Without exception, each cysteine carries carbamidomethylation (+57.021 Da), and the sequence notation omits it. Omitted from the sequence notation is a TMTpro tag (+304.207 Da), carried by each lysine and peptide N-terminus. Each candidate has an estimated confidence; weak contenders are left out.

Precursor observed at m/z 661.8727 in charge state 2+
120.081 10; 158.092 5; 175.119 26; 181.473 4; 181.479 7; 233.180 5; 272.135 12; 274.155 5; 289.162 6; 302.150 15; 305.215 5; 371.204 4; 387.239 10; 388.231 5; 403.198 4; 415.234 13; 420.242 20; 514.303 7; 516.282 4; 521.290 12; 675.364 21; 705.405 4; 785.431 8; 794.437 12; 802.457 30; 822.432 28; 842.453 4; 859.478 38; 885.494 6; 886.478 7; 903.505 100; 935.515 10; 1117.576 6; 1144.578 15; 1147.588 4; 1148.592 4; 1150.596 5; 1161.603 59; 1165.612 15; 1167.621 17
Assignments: y1 +R at 175.119, y2 +N at 289.162, y3 +V at 388.231, y6 +GFI at 705.405, y7 +P at 802.457, y8 +T at 903.505, b1 +D at 420.242, b2 +T at 521.290, b4 +PG at 675.364, b5 +F at 822.432, b6 +I at 935.515, y1-NH3 at 158.092, y2-NH3 at 272.135, y3-NH3 at 371.204, y7-NH3 at 785.431, y8-H2O at 885.494, y8-NH3 at 886.478, a5 at 794.437, internal PGF at 302.150, internal TPGF at 403.198, internal PGFI at 415.234, internal PGFIV at 514.303, Imm-F at 120.081, tag ion at 305.215
Ranking:
- DTPGFIVNR, 99%
Modifications: only the fixed ones; Elemental formula: C53[13C]7H96N14[15N]2O17; Calculated monoisotopic mass: 1321.7315 Da; Precursor error: -0.5 ppm; Intensity explained: 65%; Observed mass: 1321.731 Da

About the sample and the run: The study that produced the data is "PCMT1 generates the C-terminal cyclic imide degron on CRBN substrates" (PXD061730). Organisms in this study: Homo sapiens and Mus musculus. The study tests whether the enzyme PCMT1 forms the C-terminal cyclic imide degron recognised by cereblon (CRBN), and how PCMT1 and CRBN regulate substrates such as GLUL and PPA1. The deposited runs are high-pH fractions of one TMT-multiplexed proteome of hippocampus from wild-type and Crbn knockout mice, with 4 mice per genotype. Protein digestion was performed with trypsin. Fragmentation was carried out by HCD, with Orbitrap Eclipse as the instrument.